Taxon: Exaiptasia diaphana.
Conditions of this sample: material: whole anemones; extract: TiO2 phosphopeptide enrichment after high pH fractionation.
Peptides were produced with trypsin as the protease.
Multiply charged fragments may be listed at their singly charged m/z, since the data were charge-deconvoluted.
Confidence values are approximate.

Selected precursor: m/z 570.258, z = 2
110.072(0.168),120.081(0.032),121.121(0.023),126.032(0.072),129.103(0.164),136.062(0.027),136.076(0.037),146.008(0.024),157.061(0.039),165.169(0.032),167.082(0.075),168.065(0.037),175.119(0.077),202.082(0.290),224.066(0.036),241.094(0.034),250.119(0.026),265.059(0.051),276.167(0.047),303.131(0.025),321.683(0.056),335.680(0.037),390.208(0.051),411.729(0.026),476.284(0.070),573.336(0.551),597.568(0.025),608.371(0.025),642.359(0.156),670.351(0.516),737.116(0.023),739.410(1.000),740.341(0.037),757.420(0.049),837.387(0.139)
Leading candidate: SNTPS[+79.9663]PSLTR
P(correct): 99%
Modifications: phosphorylation on S5
Elemental formula: C43H75N14O20P
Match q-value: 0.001
Order taken from the database: S1-N2, S7-L8
Ion assignments: 175.119: y_1, 276.167: y_2, 476.284: y_4, 573.336: y_5, 740.341: y_6, 837.387: y_7, 202.082: b_2, 303.131: b_3, 642.359: y_6-H3PO4, 321.683: y_6-H3PO4^2, 739.410: y_7-H3PO4, 265.059: int PS[+79.9663]